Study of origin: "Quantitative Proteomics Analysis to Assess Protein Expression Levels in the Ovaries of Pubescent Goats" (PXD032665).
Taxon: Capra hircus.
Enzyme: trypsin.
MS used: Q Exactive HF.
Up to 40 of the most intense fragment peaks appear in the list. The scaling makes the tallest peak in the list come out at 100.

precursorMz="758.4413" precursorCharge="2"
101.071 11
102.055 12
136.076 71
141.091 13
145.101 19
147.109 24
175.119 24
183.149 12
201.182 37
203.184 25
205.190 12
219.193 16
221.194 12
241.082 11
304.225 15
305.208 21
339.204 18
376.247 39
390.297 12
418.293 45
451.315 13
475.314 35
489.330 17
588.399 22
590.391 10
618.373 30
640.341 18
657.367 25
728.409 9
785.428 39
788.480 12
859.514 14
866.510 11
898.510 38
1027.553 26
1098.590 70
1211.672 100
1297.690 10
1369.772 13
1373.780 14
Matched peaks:
ion	m/z
y1	175.12
y6	657.37
y7	728.41
y8	785.43
y9	898.51
y10	1027.55
y11	1098.59
b1	418.29
b2	489.33
b3	618.37
b5	788.48
b6	859.51
y6-NH3	640.34
a1	390.30
int PIQ	339.20
immonium Q	101.07
immonium E	102.06
Top hit: [+304.2054]-LAEIGAPIQGSR (0.99)
Modifications: an iTRAQ 8-plex tag on the N-terminus
Calculated monoisotopic mass: 1514.8723 Da
Error: -2.8 ppm
Bond coverage: 7 of 11
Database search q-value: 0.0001
Precursor neutral mass: 1514.868 Da
Residues whose order the peaks leave open: P7-S11